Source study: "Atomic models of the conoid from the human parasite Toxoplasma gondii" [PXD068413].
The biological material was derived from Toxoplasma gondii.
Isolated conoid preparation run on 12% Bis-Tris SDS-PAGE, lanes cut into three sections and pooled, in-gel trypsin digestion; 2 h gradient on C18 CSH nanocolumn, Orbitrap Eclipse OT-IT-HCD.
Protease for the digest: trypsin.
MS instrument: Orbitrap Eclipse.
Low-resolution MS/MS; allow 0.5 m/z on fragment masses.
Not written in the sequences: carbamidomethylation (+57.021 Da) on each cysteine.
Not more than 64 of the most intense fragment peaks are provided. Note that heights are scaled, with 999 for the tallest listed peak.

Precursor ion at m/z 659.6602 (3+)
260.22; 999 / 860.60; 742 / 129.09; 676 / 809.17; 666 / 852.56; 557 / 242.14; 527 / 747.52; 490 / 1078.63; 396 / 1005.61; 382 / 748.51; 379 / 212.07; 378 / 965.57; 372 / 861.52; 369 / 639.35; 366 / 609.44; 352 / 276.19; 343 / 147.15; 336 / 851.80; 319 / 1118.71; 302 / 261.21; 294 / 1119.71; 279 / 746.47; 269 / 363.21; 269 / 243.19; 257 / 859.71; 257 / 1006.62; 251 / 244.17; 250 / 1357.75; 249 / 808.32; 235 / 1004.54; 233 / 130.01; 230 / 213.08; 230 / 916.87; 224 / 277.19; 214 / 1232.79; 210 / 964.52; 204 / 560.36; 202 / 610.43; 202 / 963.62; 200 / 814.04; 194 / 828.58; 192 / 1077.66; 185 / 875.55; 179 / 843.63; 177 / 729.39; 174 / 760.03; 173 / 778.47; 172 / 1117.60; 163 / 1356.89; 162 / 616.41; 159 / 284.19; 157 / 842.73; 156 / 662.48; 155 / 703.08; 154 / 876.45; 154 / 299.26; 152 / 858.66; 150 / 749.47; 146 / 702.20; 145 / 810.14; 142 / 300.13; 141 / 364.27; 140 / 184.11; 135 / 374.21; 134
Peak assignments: 147.15 y_1; 260.22 y_2; 609.44 y_5; 746.47 y_6; 875.55 y_7; 1004.54 y_8; 1117.60 y_9; 702.20 y_12(2+); 808.32 y_14(2+); 851.80 y_15(2+); 276.19 b_2; 363.21 b_3; 747.52 b_7; 860.60 b_8; 859.71 b_15(2+); 129.09 y_1-H2O; 729.39 b_7-H2O or y_6-NH3; 861.52 b_8 13C
Candidate: M(ox)KSPDATLLEEHYADLK
Probability correct: 99%
Modified residues: oxidation on M1
Formula: C86H137N21O30S
Precursor error: +1.4 ppm
Matched intensity: 37%
Cleavages seen: 11 of 16
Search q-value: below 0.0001
Taxon: Toxoplasma gondii
Neutral mass: 1975.959 Da